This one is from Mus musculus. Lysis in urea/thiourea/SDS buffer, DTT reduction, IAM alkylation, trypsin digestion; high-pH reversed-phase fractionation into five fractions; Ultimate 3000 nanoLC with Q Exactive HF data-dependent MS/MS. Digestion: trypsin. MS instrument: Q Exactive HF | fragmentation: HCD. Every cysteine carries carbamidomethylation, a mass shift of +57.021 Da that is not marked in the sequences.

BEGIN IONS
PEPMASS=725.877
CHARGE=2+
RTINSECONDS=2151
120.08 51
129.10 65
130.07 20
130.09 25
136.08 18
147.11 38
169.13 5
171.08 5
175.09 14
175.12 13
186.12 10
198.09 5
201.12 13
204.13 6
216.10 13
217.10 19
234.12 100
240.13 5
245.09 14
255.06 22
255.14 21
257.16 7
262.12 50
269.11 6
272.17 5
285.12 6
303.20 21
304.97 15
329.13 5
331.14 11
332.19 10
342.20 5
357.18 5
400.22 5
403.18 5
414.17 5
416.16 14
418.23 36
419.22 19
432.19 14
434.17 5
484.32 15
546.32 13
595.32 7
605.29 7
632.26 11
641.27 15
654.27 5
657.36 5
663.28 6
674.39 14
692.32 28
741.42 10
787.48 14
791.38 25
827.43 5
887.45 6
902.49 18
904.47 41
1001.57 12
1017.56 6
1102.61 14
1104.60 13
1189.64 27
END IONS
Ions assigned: [(120.08, "F immonium"), (129.10, "y1-18"), (130.09, "y1-17"), (147.11, "y1"), (201.12, "internal TV"), (234.12, "a2"), (245.09, "b2-17"), (257.16, "internal QK"), (262.12, "b2"), (303.20, "y3"), (331.14, "b3-18"), (357.18, "internal DIQ"), (400.22, "y4-18"), (403.18, "internal STVD"), (418.23, "y4"), (432.19, "b4-18"), (546.32, "y5"), (595.32, "y11(2+)"), (657.36, "y6-17"), (674.39, "y6"), (902.49, "y8"), (1001.57, "y9"), (1102.61, "y10"), (1189.64, "y11")]
Matches:
1) NFSTVDIQKN[Deamidated]GVK [confident]
Modified residues: deamidation on N10 | Monoisotopic mass: 1449.7464 Da | Explained intensity: 54% | Cleavages seen: 9 of 12 | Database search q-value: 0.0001 | Residues the ladder does not order: N1-F2, D6-I7, G11-V12